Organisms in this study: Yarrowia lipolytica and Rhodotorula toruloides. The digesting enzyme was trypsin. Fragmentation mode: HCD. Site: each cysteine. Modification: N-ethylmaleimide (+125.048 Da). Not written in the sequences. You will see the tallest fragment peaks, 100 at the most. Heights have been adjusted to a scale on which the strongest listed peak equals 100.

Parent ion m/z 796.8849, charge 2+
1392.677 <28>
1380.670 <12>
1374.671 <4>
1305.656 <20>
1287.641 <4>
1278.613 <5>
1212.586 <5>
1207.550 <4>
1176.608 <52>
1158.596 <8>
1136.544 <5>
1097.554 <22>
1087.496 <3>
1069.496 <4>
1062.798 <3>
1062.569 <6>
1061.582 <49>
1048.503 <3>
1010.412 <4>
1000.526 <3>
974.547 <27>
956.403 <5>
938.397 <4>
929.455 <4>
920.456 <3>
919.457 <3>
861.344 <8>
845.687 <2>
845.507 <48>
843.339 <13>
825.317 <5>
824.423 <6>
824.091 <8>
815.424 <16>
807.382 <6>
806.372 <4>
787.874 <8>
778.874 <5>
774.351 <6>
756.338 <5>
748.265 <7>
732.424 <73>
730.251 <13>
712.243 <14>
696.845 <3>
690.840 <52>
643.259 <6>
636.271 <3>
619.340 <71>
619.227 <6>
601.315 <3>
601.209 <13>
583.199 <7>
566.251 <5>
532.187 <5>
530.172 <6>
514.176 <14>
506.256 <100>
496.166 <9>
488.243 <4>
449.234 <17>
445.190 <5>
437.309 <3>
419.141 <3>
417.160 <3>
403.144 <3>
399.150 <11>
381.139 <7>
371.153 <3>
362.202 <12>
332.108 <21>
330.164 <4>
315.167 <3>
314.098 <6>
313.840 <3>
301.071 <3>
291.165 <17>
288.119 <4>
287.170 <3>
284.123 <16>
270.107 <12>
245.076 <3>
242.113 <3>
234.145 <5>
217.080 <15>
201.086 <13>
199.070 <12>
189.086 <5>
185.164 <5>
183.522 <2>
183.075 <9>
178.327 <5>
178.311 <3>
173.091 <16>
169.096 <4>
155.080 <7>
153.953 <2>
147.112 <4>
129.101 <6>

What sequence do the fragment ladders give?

Precursor m/z = 796.8849, charge = 2+, neutral mass = 1591.755 Da.

y series, reading in from the C-terminus, initial value water plus a proton (19.018):
y1 147.112: +128.094 = K
y2 234.145: +87.033 = S
y3 291.165: +57.020 = G
y4 362.202: +71.037 = A
y5 449.234: +87.032 = S
y6 506.256: +57.022 = G
y7 619.340: +113.084 = L/I
y8 732.424: +113.084 = L/I
y9 845.507: +113.083 = L/I
y10 974.547: +129.040 = E
y11 1061.582: +87.035 = S
y12 1176.608: +115.026 = D
y13 1305.656: +129.048 = E
y14 1392.677: +87.021 = S
Subtracting the last y ion from MH+: 200.09 = possibly A + E

b ladder, read from the N-terminal end, beginning with a proton (1.007):
b2 201.086: +200.079 = possibly A + E
b3 288.119: +87.033 = S
b4 417.160: +129.041 = E
b5 532.187: +115.027 = D
b7 748.265: +216.078 = possibly D + T, or E + S
b8 861.344: +113.079 = L/I

The steps fix [gap 200.079]SEDSELLLGSAGSK, where a mass stands for residues that they leave open. Leu and Ile weigh the same, so both are written L.

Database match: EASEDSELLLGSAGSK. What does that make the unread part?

200.079: EA, 200.080 by calculation
Peptide mass: 1591.758 Da (calculated).

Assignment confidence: 99%
Explained peaks: 129.101 y1-H2O | 147.112 y1 | 173.091 a2 | 183.075 b2-H2O | 189.086 int SE-CO | 199.070 int SE-H2O | 201.086 b2 | 217.080 int SE | 234.145 y2 | 245.076 int ED | 270.107 b3-H2O | 288.119 b3 | 291.165 y3 | 314.098 int SED-H2O | 330.164 int SEL | 332.108 int SED | 362.202 y4 | 399.150 b4-H2O | 403.144 int ASED | 417.160 b4 | 419.141 int SEDS | 445.190 int DSEL | 449.234 y5 | 488.243 y6-H2O | 506.256 y6 | 514.176 b5-H2O | 532.187 b5 | 601.209 b6-H2O | 619.340 y7 | 696.845 y14^2 | 730.251 b7-H2O | 732.424 y8 | 748.265 b7 | 787.874 precursor-H2O^2 | 843.339 b8-H2O | 845.507 y9 | 861.344 b8 | 974.547 y10 | 1061.582 y11 | 1069.496 b10-H2O | 1158.596 y12-H2O | 1176.608 y12 | 1287.641 y13-H2O | 1305.656 y13 | 1374.671 y14-H2O | 1392.677 y14